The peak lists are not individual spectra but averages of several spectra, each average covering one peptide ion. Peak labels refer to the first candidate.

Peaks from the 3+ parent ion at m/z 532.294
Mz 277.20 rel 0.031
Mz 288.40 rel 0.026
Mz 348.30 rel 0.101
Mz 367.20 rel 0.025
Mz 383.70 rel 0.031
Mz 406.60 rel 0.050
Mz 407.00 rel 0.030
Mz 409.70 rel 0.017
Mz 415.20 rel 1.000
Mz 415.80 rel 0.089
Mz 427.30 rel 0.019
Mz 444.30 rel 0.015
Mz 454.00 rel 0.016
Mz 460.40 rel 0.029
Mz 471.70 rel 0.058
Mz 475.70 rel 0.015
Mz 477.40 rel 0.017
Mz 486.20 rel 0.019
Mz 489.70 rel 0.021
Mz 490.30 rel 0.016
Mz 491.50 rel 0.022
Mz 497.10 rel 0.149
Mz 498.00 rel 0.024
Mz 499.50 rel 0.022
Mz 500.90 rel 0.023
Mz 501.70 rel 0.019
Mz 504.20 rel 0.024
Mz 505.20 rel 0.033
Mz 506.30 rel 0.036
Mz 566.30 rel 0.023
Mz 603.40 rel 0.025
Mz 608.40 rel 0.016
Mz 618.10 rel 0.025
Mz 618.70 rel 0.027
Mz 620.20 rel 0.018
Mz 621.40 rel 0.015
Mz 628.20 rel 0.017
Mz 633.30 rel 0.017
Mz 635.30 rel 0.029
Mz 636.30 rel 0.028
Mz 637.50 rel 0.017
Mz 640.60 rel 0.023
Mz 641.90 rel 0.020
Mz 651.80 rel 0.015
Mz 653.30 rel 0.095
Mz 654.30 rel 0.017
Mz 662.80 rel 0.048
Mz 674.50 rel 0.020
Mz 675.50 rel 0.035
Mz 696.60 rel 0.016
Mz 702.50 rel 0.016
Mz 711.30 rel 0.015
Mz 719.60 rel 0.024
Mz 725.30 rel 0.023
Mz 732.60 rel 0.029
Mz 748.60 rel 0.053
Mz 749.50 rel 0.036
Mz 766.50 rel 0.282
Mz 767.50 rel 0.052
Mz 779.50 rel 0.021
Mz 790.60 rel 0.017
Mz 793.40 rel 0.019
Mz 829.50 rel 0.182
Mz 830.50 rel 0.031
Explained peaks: [(415.20, "y8(2+)"), (653.30, "b6"), (654.30, "b6 13C"), (675.50, "y6"), (732.60, "y7"), (766.50, "b7"), (767.50, "b7 13C"), (829.50, "y8"), (830.50, "y8 13C")]
Leading candidate: QQGLLLLPGGNNNTR, confident
Mods: none | Chemical formula: C67H115N23O22 | Monoisotopic mass: 1593.8587 Da | Share of listed intensity explained: 52% | Backbone bonds with an ion: 4 of 14 | Protein match: Probable acetylornithine aminotransferase, mitochondrial (arg1, O74548) | Stretches of unproven order: Q1-L6, G10-R15

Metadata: Source species: Schizosaccharomyces pombe. Precursor fragmentation: CID. MS2 resolution: low (0.5 m/z tolerance).